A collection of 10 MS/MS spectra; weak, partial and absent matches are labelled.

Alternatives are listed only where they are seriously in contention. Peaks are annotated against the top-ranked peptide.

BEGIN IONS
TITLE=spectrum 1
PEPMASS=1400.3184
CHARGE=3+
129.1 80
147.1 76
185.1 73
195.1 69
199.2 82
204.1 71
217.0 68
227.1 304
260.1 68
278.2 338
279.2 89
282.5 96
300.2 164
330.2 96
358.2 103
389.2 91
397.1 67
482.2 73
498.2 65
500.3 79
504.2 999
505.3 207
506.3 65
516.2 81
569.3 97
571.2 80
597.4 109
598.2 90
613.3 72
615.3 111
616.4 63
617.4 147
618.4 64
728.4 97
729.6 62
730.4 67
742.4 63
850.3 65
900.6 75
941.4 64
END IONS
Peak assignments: none made
Possible identities: no reliable match

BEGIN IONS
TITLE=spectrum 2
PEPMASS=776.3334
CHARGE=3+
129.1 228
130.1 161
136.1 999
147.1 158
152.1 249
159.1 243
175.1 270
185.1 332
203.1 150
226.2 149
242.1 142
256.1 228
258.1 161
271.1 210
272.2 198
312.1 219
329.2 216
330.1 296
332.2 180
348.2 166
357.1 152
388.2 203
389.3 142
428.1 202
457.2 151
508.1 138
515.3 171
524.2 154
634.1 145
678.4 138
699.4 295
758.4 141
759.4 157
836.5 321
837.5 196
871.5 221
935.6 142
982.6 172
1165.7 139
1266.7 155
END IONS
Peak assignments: W immonium at 159.1, y1 at 175.1, b2-H2O at 185.1, b2 at 203.1, b3-H2O at 256.1, y4^2 at 258.1, y2 at 272.2, y3-NH3 at 312.1, y3 at 329.2, b4-H2O at 357.1, y4 at 515.3, y11^2 at 634.1, y6 at 699.4, y7 at 836.5, y7 iso1 at 837.5, y8 at 935.6, y10 at 1165.7, y11 at 1266.7
Possible identities: {"DSATSSS[+79.9663]DTETTEVHALWGPR": 0.25, "DSATSS[+79.9663]SDTETTEVHALWGPR": 0.20, "DSATS[+79.9663]SSDTETTEVHALWGPR": 0.20, "DSAT[+79.9663]SSSDTETTEVHALWGPR": 0.15}
The site of the modification is ambiguous.

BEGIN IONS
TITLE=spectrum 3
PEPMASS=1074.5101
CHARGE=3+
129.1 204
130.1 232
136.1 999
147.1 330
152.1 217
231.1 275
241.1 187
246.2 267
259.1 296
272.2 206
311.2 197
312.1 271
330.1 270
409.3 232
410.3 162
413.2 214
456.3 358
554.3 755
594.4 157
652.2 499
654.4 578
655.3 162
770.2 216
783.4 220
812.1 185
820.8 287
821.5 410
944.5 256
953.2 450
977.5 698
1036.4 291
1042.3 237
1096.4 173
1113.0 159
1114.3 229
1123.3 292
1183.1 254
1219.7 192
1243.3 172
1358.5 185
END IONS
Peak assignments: none made
Possible identities: unassigned

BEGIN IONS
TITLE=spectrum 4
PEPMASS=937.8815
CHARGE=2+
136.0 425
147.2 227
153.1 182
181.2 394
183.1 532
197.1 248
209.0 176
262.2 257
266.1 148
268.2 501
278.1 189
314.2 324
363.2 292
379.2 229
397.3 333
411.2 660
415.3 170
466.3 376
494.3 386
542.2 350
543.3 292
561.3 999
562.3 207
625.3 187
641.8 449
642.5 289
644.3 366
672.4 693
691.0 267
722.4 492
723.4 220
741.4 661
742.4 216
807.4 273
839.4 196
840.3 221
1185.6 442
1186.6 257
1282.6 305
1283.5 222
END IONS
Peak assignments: y1 at 147.2, b2-H2O at 183.1, y2 at 262.2, b3 at 314.2, y3 at 363.2, b4-H3PO4 at 397.3, b5-H3PO4 at 494.3, y5 at 561.3, y5 iso1 at 562.3, y12-H3PO4^2 at 641.8, y11^2 at 642.5, y6-H3PO4 at 644.3, y12^2 at 691.0, y7-H3PO4 at 741.4, y6 at 742.4, b8-H3PO4 at 807.4, y7 at 839.4, y11-H3PO4 at 1185.6, y12-H3PO4 at 1282.6, y11 at 1283.5
Possible identities: {"[+42.0106]-SALT[+79.9663]PPTDMPT[+79.9663]PTTDK": 0.90}
Explained intensity: 53% | Protein's organism: Mus musculus

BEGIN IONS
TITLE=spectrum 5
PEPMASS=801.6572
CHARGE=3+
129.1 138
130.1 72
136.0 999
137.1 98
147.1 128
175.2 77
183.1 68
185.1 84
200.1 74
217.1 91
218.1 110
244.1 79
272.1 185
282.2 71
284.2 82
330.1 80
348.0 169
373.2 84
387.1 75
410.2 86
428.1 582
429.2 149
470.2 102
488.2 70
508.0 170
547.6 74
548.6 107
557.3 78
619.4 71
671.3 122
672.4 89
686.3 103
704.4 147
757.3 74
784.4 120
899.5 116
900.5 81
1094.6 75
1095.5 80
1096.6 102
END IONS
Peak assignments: y1-H2O at 129.1, y1 at 147.1, b2 at 175.2, y2-H2O at 200.1, y2 at 218.1, b3-H2O at 272.1, b4-H2O at 387.1, y4-H2O at 410.2, y4 at 428.1, y4 iso1 at 429.2, b5-H2O at 488.2, y5 at 557.3, y6 at 671.3, y7 at 784.4, y8 at 899.5, y8 iso1 at 900.5
Possible identities: {"SSDDTT[+79.9663]DAQMDEQDLNEPLAK": 0.35, "SS[+79.9663]DDTTDAQMDEQDLNEPLAK": 0.20, "SSDDT[+79.9663]TDAQMDEQDLNEPLAK": 0.20, "S[+79.9663]SDDTTDAQMDEQDLNEPLAK": 0.20}
The site of the modification is ambiguous.
Protein's organism: Mus musculus

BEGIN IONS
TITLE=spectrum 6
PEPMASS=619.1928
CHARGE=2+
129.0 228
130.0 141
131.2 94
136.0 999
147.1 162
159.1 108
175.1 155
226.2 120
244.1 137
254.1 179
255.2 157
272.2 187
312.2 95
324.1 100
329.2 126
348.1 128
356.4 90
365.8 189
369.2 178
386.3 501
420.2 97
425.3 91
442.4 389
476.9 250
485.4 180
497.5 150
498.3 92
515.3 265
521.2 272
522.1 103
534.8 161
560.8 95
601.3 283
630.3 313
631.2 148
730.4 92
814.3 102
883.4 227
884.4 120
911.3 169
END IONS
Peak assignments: b2 at 159.1, y1 at 175.1, y2-H2O at 254.1, y2 at 272.2, y3-NH3 at 312.2, y3 at 329.2, y4-NH3 at 369.2, y4 at 386.3, y5 at 515.3, y10-H3PO4^2 at 534.8, y6 at 630.3, y6 iso1 at 631.2, y8-H3PO4 at 814.3
Possible identities: {"ASS[+79.9663]S[+79.9663]DDEGGPR": 0.90, "AS[+79.9663]SS[+79.9663]DDEGGPR": 0.05}
The site of the modification is ambiguous.
Explained intensity: 33% | Protein's organism: Mus musculus

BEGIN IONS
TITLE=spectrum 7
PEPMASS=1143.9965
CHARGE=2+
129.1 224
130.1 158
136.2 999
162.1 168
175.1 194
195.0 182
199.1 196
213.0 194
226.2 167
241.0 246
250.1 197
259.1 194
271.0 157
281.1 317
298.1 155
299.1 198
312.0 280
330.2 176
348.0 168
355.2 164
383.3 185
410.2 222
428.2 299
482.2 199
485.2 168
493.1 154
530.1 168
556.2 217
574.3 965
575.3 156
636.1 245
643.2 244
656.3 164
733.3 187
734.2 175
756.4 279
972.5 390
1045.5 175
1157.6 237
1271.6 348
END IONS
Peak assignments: none made
Possible identities: no confident match

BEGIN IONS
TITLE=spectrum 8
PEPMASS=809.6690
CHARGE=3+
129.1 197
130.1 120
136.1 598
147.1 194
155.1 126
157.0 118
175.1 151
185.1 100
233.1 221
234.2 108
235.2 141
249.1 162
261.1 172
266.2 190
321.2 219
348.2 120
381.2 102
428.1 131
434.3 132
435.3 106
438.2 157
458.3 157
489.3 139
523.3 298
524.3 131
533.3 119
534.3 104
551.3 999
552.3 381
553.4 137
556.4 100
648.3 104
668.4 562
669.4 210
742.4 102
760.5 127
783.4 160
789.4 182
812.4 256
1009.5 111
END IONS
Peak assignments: none made
Possible identities: unassigned

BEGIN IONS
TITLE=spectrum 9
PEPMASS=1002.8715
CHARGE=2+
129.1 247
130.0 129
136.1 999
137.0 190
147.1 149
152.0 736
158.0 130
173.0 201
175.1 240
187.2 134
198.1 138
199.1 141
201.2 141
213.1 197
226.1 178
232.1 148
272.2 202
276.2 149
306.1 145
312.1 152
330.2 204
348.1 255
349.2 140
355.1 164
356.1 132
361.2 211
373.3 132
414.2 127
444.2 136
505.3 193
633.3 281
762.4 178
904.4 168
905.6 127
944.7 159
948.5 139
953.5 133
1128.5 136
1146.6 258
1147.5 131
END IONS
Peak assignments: none made
Possible identities: unidentified

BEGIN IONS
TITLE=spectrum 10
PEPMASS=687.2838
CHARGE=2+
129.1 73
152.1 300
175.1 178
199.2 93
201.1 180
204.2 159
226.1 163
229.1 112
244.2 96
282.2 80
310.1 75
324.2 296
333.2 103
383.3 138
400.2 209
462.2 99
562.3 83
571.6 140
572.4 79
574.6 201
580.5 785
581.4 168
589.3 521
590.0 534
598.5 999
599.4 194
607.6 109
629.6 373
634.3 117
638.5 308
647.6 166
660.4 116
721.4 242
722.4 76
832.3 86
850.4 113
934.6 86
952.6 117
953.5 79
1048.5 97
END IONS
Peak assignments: none made
Possible identities: unassigned

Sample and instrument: The biological material was derived from Mus musculus. Instrument of acquisition: Orbitrap Fusion Lumos. Fragments were measured at unit resolution, so match them within 0.5 m/z.